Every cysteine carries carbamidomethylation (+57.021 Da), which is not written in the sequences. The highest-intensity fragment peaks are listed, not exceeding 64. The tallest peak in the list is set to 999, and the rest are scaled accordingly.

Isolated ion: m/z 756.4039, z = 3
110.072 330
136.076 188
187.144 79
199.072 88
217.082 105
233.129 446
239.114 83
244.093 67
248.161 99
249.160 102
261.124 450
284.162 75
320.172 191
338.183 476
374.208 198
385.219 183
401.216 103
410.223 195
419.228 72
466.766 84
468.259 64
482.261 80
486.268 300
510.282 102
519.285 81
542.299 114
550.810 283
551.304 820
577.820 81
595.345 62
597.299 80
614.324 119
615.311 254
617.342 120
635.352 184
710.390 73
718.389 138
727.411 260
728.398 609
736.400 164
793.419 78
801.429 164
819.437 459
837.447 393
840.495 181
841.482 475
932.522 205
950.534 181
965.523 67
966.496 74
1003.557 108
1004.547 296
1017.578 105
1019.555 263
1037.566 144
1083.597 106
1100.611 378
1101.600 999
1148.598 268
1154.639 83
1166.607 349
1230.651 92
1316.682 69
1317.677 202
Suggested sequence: SLHPTVTTISEPYIIQ(deam)THTK
Assignment confidence: firm
Modifications: deamidation on Q16
Elemental formula: C102H163N25O33
Precursor mass error: +2.4 ppm
Cleavages seen: 14 of 19
Observed mass: 2266.190 Da
Peaks accounted for:
m/z 110.072: immonium H
m/z 136.076: immonium Y
m/z 199.072: int(SE-H2O)
m/z 217.082: int(SE)
m/z 233.129: int(PY-CO)
m/z 239.114: int(TH)
m/z 248.161: y2
m/z 261.124: int(PY)
m/z 320.172: b3-H2O
m/z 338.183: b3
m/z 374.208: int(PYI)
m/z 385.219: y3
m/z 410.223: b8-H2O++
m/z 419.228: b8++
m/z 466.766: b9-H2O++
m/z 468.259: y4-H2O
m/z 486.268: y4
m/z 510.282: b10-H2O++
m/z 519.285: b10++
m/z 542.299: y9-H2O++
m/z 551.304: y9++
m/z 597.299: y5-H2O
m/z 615.311: y5
m/z 617.342: b6-H2O
m/z 635.352: b6
m/z 710.390: y6-H2O
m/z 718.389: b7-H2O
m/z 728.398: y6
m/z 736.400: b7
m/z 819.437: b8-H2O
m/z 837.447: b8
m/z 841.482: y7
m/z 932.522: b9-H2O
m/z 950.534: b9
m/z 965.523: y17++
m/z 1004.547: y8
m/z 1019.555: b10-H2O
m/z 1037.566: b10
m/z 1083.597: y9-H2O
m/z 1101.600: y9
m/z 1148.598: b11-H2O
m/z 1166.607: b11
m/z 1230.651: y10
m/z 1317.677: y11

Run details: Source species: Homo sapiens. The spectra were recorded with HCD fragmentation.